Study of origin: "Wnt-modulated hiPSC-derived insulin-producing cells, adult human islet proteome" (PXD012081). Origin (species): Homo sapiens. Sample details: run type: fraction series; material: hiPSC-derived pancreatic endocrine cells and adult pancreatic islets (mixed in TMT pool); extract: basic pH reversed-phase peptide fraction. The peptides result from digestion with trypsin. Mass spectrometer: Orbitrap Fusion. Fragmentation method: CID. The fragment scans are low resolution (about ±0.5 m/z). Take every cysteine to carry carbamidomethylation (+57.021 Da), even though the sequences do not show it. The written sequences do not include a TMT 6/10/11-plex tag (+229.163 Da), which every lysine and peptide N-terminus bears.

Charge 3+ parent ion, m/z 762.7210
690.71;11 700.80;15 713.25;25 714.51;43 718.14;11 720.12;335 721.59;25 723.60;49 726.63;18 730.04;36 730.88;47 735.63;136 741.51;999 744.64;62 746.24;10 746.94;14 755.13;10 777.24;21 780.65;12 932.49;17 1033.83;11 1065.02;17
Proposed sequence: RM[Oxidation]EDETQKELETM[Oxidation]R, 90%
Mods: oxidation on M2 and oxidation on M13
Formula: C87[13C]8H162N24[15N]2O34S2
Calculated mass: 2285.1397 Da
Intensity explained: 0%
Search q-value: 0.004
From protein: Phosphatidylinositol transfer protein beta isoform (PITPNB, P48739)
Position in protein: 245-258
Protein's organism: Homo sapiens
Neutral mass: 2285.141 Da
Peak labels: none